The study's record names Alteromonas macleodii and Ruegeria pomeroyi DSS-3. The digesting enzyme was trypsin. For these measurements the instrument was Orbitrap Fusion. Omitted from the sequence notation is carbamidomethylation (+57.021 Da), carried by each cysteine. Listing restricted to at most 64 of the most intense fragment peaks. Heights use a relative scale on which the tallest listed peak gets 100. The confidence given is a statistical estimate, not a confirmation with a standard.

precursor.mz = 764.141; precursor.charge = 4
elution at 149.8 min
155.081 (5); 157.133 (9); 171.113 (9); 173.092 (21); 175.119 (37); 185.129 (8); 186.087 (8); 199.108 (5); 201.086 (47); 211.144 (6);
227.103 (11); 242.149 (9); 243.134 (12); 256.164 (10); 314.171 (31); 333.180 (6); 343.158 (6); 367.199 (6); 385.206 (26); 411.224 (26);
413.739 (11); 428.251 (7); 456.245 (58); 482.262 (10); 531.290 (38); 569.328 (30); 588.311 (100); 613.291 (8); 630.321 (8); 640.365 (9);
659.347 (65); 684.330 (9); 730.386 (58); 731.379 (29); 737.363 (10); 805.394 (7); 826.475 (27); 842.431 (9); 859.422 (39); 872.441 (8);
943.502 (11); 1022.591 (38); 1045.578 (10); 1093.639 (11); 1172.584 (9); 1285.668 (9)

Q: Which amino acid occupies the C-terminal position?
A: Residue: arginine (R).

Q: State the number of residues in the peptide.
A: 31 residues.

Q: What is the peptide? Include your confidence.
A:
#1 AEIAAIADSPEAPTFANVIEALEAAGGALDR (confident, 99%)

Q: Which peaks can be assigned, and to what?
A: {"y(1)": 175.119, "y(5)": 531.290, "y(6)": 588.311, "y(7)": 659.347, "y(8)": 730.386, "y(9)": 859.422, "y(12)": 1172.584, "y(13)": 1285.668, "b(2)": 201.086, "b(3)": 314.171, "b(4)": 385.206, "b(5)": 456.245, "b(6)": 569.328, "b(7)": 640.365, "b(9)": 842.431, "b(4)-18": 367.199, "a(2)": 173.092, "a(5)": 428.251, "int. IA-28": 157.133, "int. PT-28": 171.113, "int. IA": 185.129, "int. AN": 186.087, "int. PT": 199.108, "int. PE": 227.103, "int. GAL": 242.149, "int. EI": 243.134, "int. IAA": 256.164, "int. PTFANV": 630.321}

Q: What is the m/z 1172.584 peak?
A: The ion y(12) gives the peak at m/z 1172.584; it corresponds to the last 12 residues (EALEAAGGALDR), charge 1+.

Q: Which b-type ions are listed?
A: b2, b3, b4, b5, b6, b7 and b9.